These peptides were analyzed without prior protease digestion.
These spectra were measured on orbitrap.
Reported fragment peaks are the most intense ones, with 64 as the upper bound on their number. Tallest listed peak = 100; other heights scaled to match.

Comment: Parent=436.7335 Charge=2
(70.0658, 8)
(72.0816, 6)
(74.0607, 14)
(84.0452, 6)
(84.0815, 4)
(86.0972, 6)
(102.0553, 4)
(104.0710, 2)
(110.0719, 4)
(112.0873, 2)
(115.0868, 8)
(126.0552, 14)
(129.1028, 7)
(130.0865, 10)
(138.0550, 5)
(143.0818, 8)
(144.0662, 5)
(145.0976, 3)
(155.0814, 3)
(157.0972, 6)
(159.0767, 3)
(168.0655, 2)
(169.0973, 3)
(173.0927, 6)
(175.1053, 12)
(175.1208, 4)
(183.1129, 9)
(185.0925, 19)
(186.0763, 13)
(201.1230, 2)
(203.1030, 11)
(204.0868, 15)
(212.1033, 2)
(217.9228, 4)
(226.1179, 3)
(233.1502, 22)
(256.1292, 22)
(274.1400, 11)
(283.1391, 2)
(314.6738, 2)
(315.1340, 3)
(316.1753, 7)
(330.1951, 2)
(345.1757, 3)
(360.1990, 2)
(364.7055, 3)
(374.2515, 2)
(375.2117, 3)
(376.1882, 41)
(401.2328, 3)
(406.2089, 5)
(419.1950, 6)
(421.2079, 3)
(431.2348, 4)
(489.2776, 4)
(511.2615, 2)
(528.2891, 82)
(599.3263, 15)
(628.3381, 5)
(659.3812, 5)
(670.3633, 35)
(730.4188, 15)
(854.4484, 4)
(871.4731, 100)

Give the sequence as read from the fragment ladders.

The precursor appears at m/z 436.7335 with charge 2+; its neutral mass is 871.452 Da.

From the C-terminus, the y series, with water plus one proton (19.018) as its origin:
y1 175.1208: +156.1030 = R
y(n) 360.1990: +185.0782 = possibly A + N, or G + Q
y(n) 431.2348: +71.0358 = A
y(n) 528.2891: +97.0543 = P
y(n) 599.3263: +71.0372 = A
y(n) 670.3633: +71.0370 = A
The whole peptide (MH+) lies 202.10 above the last y ion, matching possibly A + M, or C + V, or T + T

b ions, from the N-terminus, starting at a proton (1.007):
b2 203.1030: +202.0957 = possibly A + M, or C + V, or T + T
b3 274.1400: +71.0370 = A
b4 345.1757: +71.0357 = A

Sequence with mass gaps: (202.0957 Da)AAPA(185.0782 Da)R.

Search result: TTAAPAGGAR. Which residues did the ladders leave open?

Gap 202.0957 -> TT (202.095)
Gap 185.0782 -> GGA (185.080)
Calculated mass 871.451 Da; observed 871.452 Da.

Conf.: confident
Identified fragments: 70.0658: Imm-P; 74.0607: a1; 112.0873: Imm-R-NH3; 175.1053: a2; 175.1208: y1; 185.0925: b2-H2O; 203.1030: b2; 226.1179: int PAG; 256.1292: b3-H2O; 274.1400: b3; 283.1391: int PAGG; 345.1757: b4; 360.1990: y4; 431.2348: y5; 511.2615: y6-NH3; 528.2891: y6; 599.3263: y7; 670.3633: y8